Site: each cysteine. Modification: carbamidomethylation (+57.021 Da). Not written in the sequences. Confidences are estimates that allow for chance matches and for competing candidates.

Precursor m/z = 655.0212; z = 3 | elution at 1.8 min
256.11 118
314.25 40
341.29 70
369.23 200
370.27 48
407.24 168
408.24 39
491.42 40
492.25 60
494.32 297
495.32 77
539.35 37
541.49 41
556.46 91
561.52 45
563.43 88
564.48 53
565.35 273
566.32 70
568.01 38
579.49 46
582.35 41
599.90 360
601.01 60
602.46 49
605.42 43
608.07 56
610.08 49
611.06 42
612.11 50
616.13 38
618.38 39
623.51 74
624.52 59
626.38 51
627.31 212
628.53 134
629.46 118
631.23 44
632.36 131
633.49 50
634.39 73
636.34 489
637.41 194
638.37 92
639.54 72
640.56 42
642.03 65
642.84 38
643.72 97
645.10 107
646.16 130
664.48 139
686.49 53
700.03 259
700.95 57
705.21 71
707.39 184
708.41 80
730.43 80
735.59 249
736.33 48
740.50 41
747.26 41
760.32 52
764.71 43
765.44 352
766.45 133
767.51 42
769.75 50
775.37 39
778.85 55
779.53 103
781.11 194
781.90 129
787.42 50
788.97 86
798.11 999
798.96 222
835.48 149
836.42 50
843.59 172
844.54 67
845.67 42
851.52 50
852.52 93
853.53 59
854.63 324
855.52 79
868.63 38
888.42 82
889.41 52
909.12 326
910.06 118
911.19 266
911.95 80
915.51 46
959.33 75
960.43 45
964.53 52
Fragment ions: b3 256.11, b4 369.23, b4 13C 370.27, y3 407.24, y3 13C 408.24, y4 494.32, y4 13C 495.32, y10^2 556.46, y5 565.35, y5 13C 566.32, y11^2 599.90, y6-18 618.38, b7-18 634.39, y6 636.34, y6 13C 637.41, b13^2 664.48, b14^2 700.03, y7 707.39, y7 13C 708.41, b15^2 735.59, b8 765.44, b8 13C 766.45, y15^2 798.11, y8 835.48, y8 13C 836.42, b17-18^2 843.59, b9 or b17^2 852.52, y16^2 854.63, b18^2 909.12, y17^2 911.19, y9 964.53
Best match: AAILPDAISFEQAAASFLK, almost certain, 99%
Mods: none | Elemental formula: C91H143N21O27 | Monoisotopic mass: 1962.0462 Da | Mass error: -2.3 ppm | Explained intensity: 57% | Backbone bonds with an ion: 13 of 18 | Measured neutral mass: 1962.042 Da

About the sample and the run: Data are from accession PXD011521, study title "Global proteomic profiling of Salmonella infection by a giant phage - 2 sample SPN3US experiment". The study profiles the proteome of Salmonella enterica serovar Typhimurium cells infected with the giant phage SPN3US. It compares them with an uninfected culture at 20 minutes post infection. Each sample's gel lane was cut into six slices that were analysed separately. Proteins were subjected to digestion with trypsin. The measurements were made on LTQ Orbitrap Velos. Expect fragment mass errors of up to 0.5 m/z.